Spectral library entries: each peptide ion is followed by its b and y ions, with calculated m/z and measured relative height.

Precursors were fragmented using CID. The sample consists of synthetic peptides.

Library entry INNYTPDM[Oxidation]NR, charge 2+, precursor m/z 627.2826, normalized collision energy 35
	175.119 = 1 (y1)
	228.134 = 7 (b2)
	289.162 = 1 (y2)
	342.177 = 7 (b3)
	375.166 = 1 (y6²⁺)
	436.197 = 3 (y3)
	456.698 = 1 (y7²⁺)
	505.241 = 23 (b4)
	513.719 = 6 (y8²⁺)
	551.224 = 2 (y4)
	570.741 = 16 (y9²⁺)
	606.288 = 25 (b5)
	648.277 = 100 (y5)
	703.341 = 1 (b6)
	749.325 = 68 (y6)
	818.368 = 1 (b7)
	912.388 = 18 (y7)
	965.403 = 1 (b8)
	1026.431 = 20 (y8)
	1079.446 = 1 (b9)
	1140.474 = 1 (y9)

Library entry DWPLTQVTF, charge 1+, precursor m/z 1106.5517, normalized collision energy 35
	366.202 = 1 (y3)
	399.166 = 1 (b3)
	494.261 = 4 (y4)
	512.250 = 2 (b4)
	595.309 = 9 (y5)
	613.298 = 6 (b5)
	708.393 = 1 (y6)
	741.357 = 13 (b6)
	805.445 = 100 (y7)
	840.425 = 97 (b7)
	941.473 = 70 (b8)
	991.525 = 3 (y8)

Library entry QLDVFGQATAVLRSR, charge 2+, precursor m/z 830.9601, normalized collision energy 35
	242.150 = 1 (b2)
	262.151 = 1 (y2)
	357.177 = 2 (b3)
	418.252 = 1 (y3)
	437.267 = 1 (y8²⁺)
	456.245 = 1 (b4)
	501.296 = 1 (y9²⁺)
	529.807 = 1 (y10²⁺)
	531.336 = 2 (y4)
	603.314 = 4 (b5)
	603.341 = 4 (y11²⁺)
	630.405 = 2 (y5)
	652.875 = 100 (y12²⁺)
	660.335 = 1 (b6)
	700.388 = 3 (b13²⁺)
	701.442 = 5 (y6)
	710.389 = 11 (y13²⁺)
	743.904 = 3 (b14²⁺)
	766.931 = 3 (y14²⁺)
	788.394 = 3 (b7)
	802.489 = 4 (y7)
	859.431 = 1 (b8)
	873.526 = 3 (y8)
	960.479 = 1 (b9)
	1001.585 = 2 (y9)
	1031.516 = 1 (b10)
	1058.607 = 3 (y10)
	1130.584 = 1 (b11)
	1205.675 = 1 (y11)
	1243.668 = 1 (b12)
	1304.743 = 1 (y12)
	1399.769 = 2 (b13)
	1419.770 = 1 (y13)
	1486.801 = 2 (b14)
	1532.854 = 1 (y14)

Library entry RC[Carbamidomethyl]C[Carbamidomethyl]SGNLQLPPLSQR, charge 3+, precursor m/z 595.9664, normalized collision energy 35
	175.119 = 2 (y1)
	239.088 = 1 (b3²⁺)
	252.150 = 1 (y4²⁺)
	303.178 = 2 (y2)
	311.115 = 3 (b5²⁺)
	317.139 = 3 (b2)
	349.203 = 59 (y6²⁺)
	368.137 = 4 (b6²⁺)
	390.210 = 5 (y3)
	405.745 = 6 (y7²⁺)
	424.679 = 7 (b7²⁺)
	469.775 = 7 (y8²⁺)
	477.170 = 3 (b3)
	488.708 = 24 (b8²⁺)
	503.294 = 12 (y4)
	545.250 = 82 (b9²⁺)
	564.202 = 15 (b4)
	600.346 = 6 (y5)
	611.849 = 4 (y11²⁺)
	621.223 = 4 (b5)
	642.303 = 7 (b11²⁺)
	655.365 = 3 (y12²⁺)
	697.399 = 100 (y6)
	735.266 = 7 (b6)
	735.380 = 7 (y13²⁺)
	742.361 = 8 (b13²⁺)
	806.390 = 6 (b14²⁺)
	810.483 = 14 (y7)
	815.395 = 4 (y14²⁺)
	848.350 = 5 (b7)
	938.542 = 4 (y8)
	976.409 = 7 (b8)
	1051.626 = 2 (y9)
	1089.493 = 20 (b9)
	1283.598 = 1 (b11)

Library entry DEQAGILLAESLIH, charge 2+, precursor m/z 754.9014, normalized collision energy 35
	245.077 = 3 (b2)
	269.161 = 4 (y2)
	373.135 = 9 (b3)
	382.245 = 15 (y3)
	444.173 = 13 (b4)
	448.266 = 1 (y8²⁺)
	469.277 = 36 (y4)
	501.194 = 8 (b5)
	533.319 = 2 (y10²⁺)
	598.320 = 52 (y5)
	614.278 = 44 (b6)
	632.867 = 12 (y12²⁺)
	669.357 = 76 (y6)
	697.388 = 10 (y13²⁺)
	727.362 = 70 (b7)
	782.441 = 59 (y7)
	840.446 = 52 (b8)
	895.525 = 100 (y8)
	911.483 = 43 (b9)
	1008.609 = 12 (y9)
	1040.526 = 32 (b10)
	1065.630 = 40 (y10)
	1127.558 = 22 (b11)
	1136.667 = 16 (y11)
	1240.642 = 3 (b12)
	1264.726 = 2 (y12)
	1353.726 = 13 (b13)
	1393.769 = 1 (y13)